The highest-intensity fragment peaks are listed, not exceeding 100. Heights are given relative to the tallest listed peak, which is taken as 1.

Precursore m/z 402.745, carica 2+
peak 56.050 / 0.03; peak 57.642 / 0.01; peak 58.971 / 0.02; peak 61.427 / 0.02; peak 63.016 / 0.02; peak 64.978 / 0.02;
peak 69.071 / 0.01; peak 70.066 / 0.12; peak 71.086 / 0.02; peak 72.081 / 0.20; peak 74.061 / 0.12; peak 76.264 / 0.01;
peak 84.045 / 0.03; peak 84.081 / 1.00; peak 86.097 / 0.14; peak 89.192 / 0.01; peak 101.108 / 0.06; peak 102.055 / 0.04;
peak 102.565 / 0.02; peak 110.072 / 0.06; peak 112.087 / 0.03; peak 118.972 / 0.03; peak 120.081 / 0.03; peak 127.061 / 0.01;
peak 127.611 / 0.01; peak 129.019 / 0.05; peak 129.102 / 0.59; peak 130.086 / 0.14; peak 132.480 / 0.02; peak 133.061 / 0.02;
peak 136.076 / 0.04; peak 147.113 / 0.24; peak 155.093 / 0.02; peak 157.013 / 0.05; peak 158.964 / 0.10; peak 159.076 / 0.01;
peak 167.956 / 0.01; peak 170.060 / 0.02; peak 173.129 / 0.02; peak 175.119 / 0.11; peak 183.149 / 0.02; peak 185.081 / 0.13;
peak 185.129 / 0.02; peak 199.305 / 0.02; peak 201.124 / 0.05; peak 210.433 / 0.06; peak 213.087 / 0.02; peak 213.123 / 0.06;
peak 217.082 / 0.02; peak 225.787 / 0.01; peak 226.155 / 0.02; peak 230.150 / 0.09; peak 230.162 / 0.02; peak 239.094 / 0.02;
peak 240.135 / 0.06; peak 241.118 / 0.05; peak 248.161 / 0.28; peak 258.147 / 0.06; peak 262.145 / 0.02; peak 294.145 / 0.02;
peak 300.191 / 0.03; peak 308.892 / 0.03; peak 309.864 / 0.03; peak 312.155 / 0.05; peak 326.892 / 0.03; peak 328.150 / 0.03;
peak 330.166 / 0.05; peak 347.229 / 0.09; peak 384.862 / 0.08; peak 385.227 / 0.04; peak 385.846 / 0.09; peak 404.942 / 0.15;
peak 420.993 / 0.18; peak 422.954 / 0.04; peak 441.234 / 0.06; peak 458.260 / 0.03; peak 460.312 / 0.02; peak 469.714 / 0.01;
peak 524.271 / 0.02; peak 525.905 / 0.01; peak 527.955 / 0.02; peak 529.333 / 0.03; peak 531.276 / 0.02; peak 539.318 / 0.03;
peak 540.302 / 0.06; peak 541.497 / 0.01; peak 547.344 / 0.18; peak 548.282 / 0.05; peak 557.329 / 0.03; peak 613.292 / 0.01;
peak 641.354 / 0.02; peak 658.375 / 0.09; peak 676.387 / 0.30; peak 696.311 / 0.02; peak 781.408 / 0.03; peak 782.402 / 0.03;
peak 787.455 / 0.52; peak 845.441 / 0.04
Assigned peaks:
mz,ion
147.11,y1
248.16,y2
347.23,y3
460.31,y4
547.34,y5
676.39,y6
258.15,b2
458.26,b4
557.33,b5
658.38,b6
129.10,y1-H2O
130.09,y1-NH3
529.33,y5-H2O
240.14,b2-H2O
241.12,b2-NH3
328.15,b3-NH3
441.23,b4-NH3
539.32,b5-H2O
540.30,b5-NH3
641.35,b6-NH3
101.11,a1
230.15,a2
300.19,internal SIV
312.16,internal ESI-H2O
330.17,internal ESI
72.08,imm(V)
74.06,imm(T)
84.05,imm(E-H2O)
84.08,imm(K-NH3)
86.10,imm(L/I)
102.06,imm(E)
Peptide matches:
#1 KESIVTK (prob. 0.99)
Modifications: none | Chemical formula: C35H65N9O12 | Calculated monoisotopic mass: 803.4753 Da | Intensity explained: 59% | Cleavages seen: 6 of 6 | Protein match: A-type ATP synthase subunit I (atpI, A0A060HN12) | Species: Nitrososphaera viennensis | Cleavage: one end was not made by the enzyme | Order taken from the database: none

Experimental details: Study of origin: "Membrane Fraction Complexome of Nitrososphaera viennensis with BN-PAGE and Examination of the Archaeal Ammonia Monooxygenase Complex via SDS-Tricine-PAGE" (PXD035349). The sample analysed here came from Nitrososphaera viennensis EN76. Recorded for this sample: strain: EN76; material: membrane fraction; medium: freshwater medium with ammonium chloride and pyruvate; setting: continuous bioreactor culture; extract: n-dodecyl-beta-D-maltoside solubilised membrane proteins, gel bands. Enzyme: trypsin. MS used: Q Exactive HF. Note that fragments of known charge are reported as if singly charged.